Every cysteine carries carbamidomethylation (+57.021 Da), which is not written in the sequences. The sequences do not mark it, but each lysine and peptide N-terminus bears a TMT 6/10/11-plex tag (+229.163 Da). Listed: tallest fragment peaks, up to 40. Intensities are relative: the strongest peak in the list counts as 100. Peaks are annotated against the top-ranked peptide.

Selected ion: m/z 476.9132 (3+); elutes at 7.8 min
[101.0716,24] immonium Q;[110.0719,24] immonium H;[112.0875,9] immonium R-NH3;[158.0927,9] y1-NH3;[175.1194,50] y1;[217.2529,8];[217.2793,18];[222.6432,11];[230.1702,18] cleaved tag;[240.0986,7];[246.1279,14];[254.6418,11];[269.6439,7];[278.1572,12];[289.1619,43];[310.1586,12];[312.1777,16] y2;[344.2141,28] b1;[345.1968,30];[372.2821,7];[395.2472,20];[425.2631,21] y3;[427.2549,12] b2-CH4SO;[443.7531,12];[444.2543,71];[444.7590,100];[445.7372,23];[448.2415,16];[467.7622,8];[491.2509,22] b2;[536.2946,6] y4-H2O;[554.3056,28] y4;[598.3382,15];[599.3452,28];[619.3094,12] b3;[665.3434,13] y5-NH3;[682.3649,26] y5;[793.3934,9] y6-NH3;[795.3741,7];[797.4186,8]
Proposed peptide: NM[+15.9949]QQQELHR 99%
Backbone bonds with an ion: 8 of 8
Measured neutral mass: 1427.718 Da
Residues whose order the peaks leave open: none

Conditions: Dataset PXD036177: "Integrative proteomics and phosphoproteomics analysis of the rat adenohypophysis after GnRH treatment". Species of origin: Rattus norvegicus. Recorded for this sample: material: adenohypophysis; multiplexed conditions: negative control and GnRH (gonadorelin) treated. Digestion of the proteins employed trypsin. Run on Q Exactive HF, fragmented with HCD.